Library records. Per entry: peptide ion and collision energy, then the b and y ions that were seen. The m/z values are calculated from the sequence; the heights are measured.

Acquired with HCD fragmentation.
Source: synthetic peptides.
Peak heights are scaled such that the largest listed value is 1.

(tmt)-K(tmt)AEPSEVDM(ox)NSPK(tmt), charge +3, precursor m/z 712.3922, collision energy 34
237.1679	0.08 y2^2+
280.6839	0.02 y3^2+
294.2177	0.05 b1^2+
329.7362	0.06 b2^2+
376.2757	0.19 y1
394.2575	0.72 b3^2+
411.2231	0.02 y5^2+
442.7839	0.09 b4^2+
473.3285	1.00 y2
486.2999	0.13 b5^2+
550.8212	0.71 b6^2+
560.3605	0.24 y3
587.4281	0.04 b1
600.3555	0.27 b7^2+
657.8689	0.67 b8^2+
674.4034	0.16 y4
674.8344	0.02 y10^2+
731.3866	0.08 b9^2+
787.5078	0.09 b3
788.4081	0.06 b10^2+
821.4388	0.04 y5
831.9241	0.05 b11^2+
936.4658	0.04 y6
1100.6353	0.05 b6
1199.7036	0.02 b7
1314.7306	0.01 b8

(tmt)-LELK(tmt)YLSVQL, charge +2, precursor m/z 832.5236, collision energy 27
260.1605	0.13 y2
343.2543	0.11 b1
359.2289	0.03 y3
446.2609	0.03 y4
472.2969	0.11 b2
553.3547	0.08 b5^2+
559.3450	0.01 y5
585.3809	0.05 b3
609.8967	0.41 b6^2+
653.4128	0.38 b7^2+
702.9470	0.67 b8^2+
722.4083	0.02 y6
766.9763	1.00 b9^2+
942.6389	0.03 b4
1079.6663	0.03 y7
1192.7502	0.04 y8
1218.7863	0.04 b6
1305.8182	0.03 b7
1321.7928	0.03 y9

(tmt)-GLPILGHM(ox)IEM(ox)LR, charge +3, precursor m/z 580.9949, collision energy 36
175.1190	0.16 y1
287.1917	0.05 b1
288.2030	0.04 y2
400.2757	1.00 b2
435.2384	0.06 y3
459.2921	0.43 b7^2+
481.2333	0.15 y7^2+
497.3285	0.11 b3
509.7440	0.07 y8^2+
532.8098	0.27 b8^2+
564.2810	0.15 y4
566.2861	0.03 y9^2+
589.3519	0.05 b9^2+
610.4125	1.00 b4
653.8732	0.04 b10^2+
671.3545	0.04 y11^2+
677.3651	0.27 y5
723.4966	0.39 b5
727.3909	0.03 b11^2+
727.8965	0.03 y12^2+
780.5181	0.90 b6
824.4005	0.16 y6
1018.4808	0.05 y8

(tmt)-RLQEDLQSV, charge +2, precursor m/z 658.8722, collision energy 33
118.0863	0.04 y1
205.1183	0.16 y2
333.1768	0.03 y3
378.7319	0.06 b4^2+
386.2713	0.03 b1
436.2454	1.00 b5^2+
446.2609	0.01 y4
492.7874	0.16 b6^2+
499.3554	0.02 b2
556.8167	0.81 b7^2+
600.3327	0.35 b8^2+
627.4139	0.02 b3
756.4565	0.02 b4
871.4835	0.14 b5
984.5676	0.09 b6
1112.6261	0.08 b7
1199.6582	0.01 b8

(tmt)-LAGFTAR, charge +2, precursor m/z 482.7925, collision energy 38
175.1190	1.00 y1
246.1561	0.10 y2
343.2543	0.36 b1
347.2037	0.04 y3
414.2914	0.19 b2
471.3128	0.49 b3
494.2722	0.03 y4
551.2936	0.16 y5
618.3813	0.56 b4
622.3307	0.44 y6
719.4290	0.40 b5
790.4661	0.17 b6

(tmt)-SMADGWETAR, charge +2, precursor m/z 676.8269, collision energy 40
175.1190	0.94 y1
246.1561	0.15 y2
317.2022	0.41 b1
347.2037	0.40 y3
448.2427	0.26 b2
476.2463	0.05 y4
519.2798	0.18 b3
634.3068	0.67 b4
662.3256	0.05 y5
691.3282	0.58 b5
719.3471	1.00 y6
834.3741	0.07 y7
877.4075	0.24 b6
905.4112	0.07 y8
1006.4501	0.11 b7
1036.4517	0.05 y9
1107.4978	0.03 b8

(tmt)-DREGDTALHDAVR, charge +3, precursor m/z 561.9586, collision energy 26
175.1190	0.19 y1
251.1528	0.02 b2^2+
299.1588	0.06 y5^2+
315.6741	0.03 b3^2+
344.1848	0.02 b4^2+
345.2245	0.46 y3
355.7008	0.03 y6^2+
391.2194	0.01 y7^2+
401.6983	1.00 b5^2+
441.7432	0.08 y8^2+
452.2221	0.06 b6^2+
460.2514	0.05 y4
487.7407	0.06 b7^2+
544.2827	0.13 b8^2+
597.3104	0.09 y5
612.8121	0.08 b9^2+
670.3256	0.96 b10^2+
705.8442	0.15 b11^2+
710.3944	0.04 y6
755.3784	0.22 b12^2+
781.4315	0.03 y7
802.3893	0.03 b5
882.4792	0.38 y8
1087.5581	0.04 b8

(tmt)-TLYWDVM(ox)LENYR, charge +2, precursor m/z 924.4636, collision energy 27
175.1190	0.15 y1
331.2179	0.39 b1
338.1823	0.07 y2
444.3019	0.41 b2
452.2252	0.28 y3
607.3653	0.51 b3
694.3519	0.08 y5
793.4446	0.15 b4
908.4716	1.00 b5
940.4557	0.52 y7
1007.5400	0.27 b6
1055.4827	0.15 y8
1241.5619	0.10 y9
1267.6594	0.08 b8
1396.7020	0.10 b9
1404.6252	0.13 y10
1517.7094	0.11 y11

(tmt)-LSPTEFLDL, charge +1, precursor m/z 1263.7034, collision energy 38
247.1288	0.02 y2
343.2543	0.98 b1
430.2863	1.00 b2
628.3867	0.16 b4
757.4293	0.67 b5
904.4977	0.27 b6
1017.5818	0.07 b7
1132.6088	0.18 b8

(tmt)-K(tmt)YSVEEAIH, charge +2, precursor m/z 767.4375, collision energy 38
156.0768	1.00 y1
269.1608	0.10 y2
340.1979	0.02 y3
468.7996	0.07 b4^2+
533.3209	0.23 b5^2+
587.4281	0.13 b1
597.8422	0.51 b6^2+
633.3607	0.22 b7^2+
689.9028	0.01 b8^2+
750.4915	0.06 b2
837.5234	0.07 b3
936.5919	0.05 b4
1065.6345	0.08 b5
1194.6770	0.18 b6
1265.7142	0.11 b7
1378.7982	0.02 b8

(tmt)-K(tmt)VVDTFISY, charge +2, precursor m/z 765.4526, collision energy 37
182.0812	0.09 y1
269.1132	0.10 y2
450.7996	1.00 b4^2+
501.3234	0.73 b5^2+
574.8576	0.63 b6^2+
587.4281	0.10 b1
631.3997	0.10 b7^2+
674.9156	0.04 b8^2+
686.4965	0.06 b2
785.5649	0.04 b3
900.5919	0.23 b4
1001.6395	0.15 b5
1148.7080	0.12 b6
1261.7920	0.02 b7

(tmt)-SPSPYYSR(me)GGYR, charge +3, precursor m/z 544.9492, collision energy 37
175.1190	0.46 y1
311.6746	0.02 y5^2+
317.2022	0.48 b1
355.1906	0.04 y6^2+
395.2037	0.04 y3
436.7223	0.04 y7^2+
452.2252	0.39 y4
501.2870	1.00 b3
566.7803	0.11 y9^2+
591.3113	0.08 b8^2+
610.2964	0.04 y10^2+
648.3327	0.09 b10^2+
658.8228	0.66 y11^2+
729.8644	0.23 b11^2+
761.4031	0.37 b5
924.4664	0.05 b6
1011.4985	0.03 b7
1132.5535	0.02 y9

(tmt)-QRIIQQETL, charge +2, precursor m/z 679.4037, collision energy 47
132.1019	0.68 y1
233.1496	0.51 y2
358.2288	1.00 b1
370.7527	0.35 b4^2+
434.7820	0.89 b5^2+
498.8112	0.51 b6^2+
514.3299	0.65 b2
563.3325	0.19 b7^2+
627.4139	0.19 b3
740.4980	0.32 b4
868.5566	0.38 b5
996.6152	0.05 b6
1000.5786	0.03 y8

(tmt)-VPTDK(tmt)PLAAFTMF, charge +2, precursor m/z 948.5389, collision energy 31
166.0863	0.02 y1
297.1267	0.06 y2
329.2386	1.00 b1
398.1744	0.02 y3
548.8420	0.02 b6^2+
605.3840	0.16 b7^2+
627.8596	0.02 y9^2+
640.9026	0.33 b8^2+
642.3660	0.40 b4
676.4211	0.48 b9^2+
749.9553	0.58 b10^2+
784.4232	0.07 y12^2+
800.4792	0.79 b11^2+
865.9994	0.41 b12^2+
897.4539	0.05 y8
999.6239	0.07 b5
1209.7607	0.02 b7
1254.7118	0.21 y9
1280.7979	0.03 b8
1351.8350	0.02 b9
1567.8391	0.30 y12